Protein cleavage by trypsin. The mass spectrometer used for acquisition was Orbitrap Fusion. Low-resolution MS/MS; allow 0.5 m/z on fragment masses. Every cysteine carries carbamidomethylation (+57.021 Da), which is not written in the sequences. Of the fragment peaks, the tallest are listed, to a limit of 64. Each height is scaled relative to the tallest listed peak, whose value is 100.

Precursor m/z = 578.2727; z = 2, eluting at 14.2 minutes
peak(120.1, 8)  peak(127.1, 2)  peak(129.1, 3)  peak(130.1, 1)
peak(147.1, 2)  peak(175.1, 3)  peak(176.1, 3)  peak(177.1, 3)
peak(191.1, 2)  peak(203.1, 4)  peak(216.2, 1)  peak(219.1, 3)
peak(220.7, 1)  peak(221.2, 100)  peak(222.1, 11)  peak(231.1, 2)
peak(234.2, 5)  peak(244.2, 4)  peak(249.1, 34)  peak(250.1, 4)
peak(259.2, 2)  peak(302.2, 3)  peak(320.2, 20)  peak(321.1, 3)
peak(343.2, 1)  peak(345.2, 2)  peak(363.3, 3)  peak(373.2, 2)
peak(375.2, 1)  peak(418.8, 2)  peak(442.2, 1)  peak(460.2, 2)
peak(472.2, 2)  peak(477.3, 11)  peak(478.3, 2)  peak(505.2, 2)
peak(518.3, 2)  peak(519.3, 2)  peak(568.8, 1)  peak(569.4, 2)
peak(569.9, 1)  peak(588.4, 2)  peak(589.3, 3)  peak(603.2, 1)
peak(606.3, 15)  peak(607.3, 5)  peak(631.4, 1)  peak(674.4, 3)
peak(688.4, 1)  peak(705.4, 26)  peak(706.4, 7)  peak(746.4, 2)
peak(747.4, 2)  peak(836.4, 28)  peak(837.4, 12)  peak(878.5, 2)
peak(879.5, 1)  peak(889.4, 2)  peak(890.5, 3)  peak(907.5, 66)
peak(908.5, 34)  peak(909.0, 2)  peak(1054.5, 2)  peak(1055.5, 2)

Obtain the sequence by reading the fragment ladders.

Converting the precursor at m/z 578.2727 (2+) to neutral mass gives 1154.531 Da.

y ions, from the C-terminus, starting at water plus a proton (19.018):
y1 147.1: +128.1 = K/Q
y2 234.2: +87.1 = S
y3 363.3: +129.1 = E
y4 477.3: +114.0 = N
y5 606.3: +129.0 = E
y6 705.4: +99.1 = V
y7 836.4: +131.0 = M
y8 907.5: +71.1 = A
Remaining mass between the last y ion and MH+: 248.0 = perhaps F + T, or M(+15.99) + T (order unknown)

b series, read from the N-terminus, starting from a proton (1.007):
b2 249.1: +248.1 = perhaps F + T, or M(+15.99) + T (order unknown)
b3 320.2: +71.1 = A

Partial sequence: {248.1}AMVENES(K/Q).

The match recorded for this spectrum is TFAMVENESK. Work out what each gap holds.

TF weighs 248.116, for the gap of 248.1.
Whole peptide: calculated 1154.528 Da, measured 1154.531.

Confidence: almost certain, 99%
Fragment ions:
imm(F)	120.1
y1-18	129.1
y1	147.1
a2	221.2
y2	234.2
b2	249.1
b3-18	302.2
b3	320.2
y3-18	345.2
y3	363.3
y4-17	460.2
y4	477.3
y4 isotope	478.3
y5-18	588.4
y5-17	589.3
y5	606.3
y5 isotope	607.3
y6	705.4
y6 isotope	706.4
y7	836.4
y7 isotope	837.4
y8-18	889.4
y8-17	890.5
y8	907.5
y8 isotope	908.5